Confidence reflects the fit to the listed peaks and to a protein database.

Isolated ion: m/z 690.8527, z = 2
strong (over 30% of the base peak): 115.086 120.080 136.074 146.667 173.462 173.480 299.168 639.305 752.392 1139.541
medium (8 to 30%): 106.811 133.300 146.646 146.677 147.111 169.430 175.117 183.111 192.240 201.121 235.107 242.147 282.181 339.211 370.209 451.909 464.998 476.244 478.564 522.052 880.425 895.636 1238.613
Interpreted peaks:
299.168 b3
1139.541 y10
639.305 y5
115.086 a1
136.074 Y immonium
752.392 y6
175.117 y1
370.209 b4
1238.613 y11
242.147 b2
476.244 y4
Assignment: (+43.01)-VVGAMQLYSVDR
Certainty: good, 85%
Other candidates: anything else (speculative, 15%)
PTMs: carbamylation on the N-terminus
Molecular formula: C59H97N17O19S
Theoretical neutral mass: 1379.6867 Da
Precursor error: +3.0 ppm
Share of listed intensity explained: 37%
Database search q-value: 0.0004
Neutral mass: 1379.691 Da
Residues the ladder does not order: M5-Q6, S9-D11

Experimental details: Source organism: Labeo rohita. Experimental condition: material: intestine tissue; treatment: vehicle (PBS injection); time: 48 hours post infection. The proteins underwent trypsin digestion. Tandem mass spectra were obtained on Orbitrap Fusion by means of HCD fragmentation.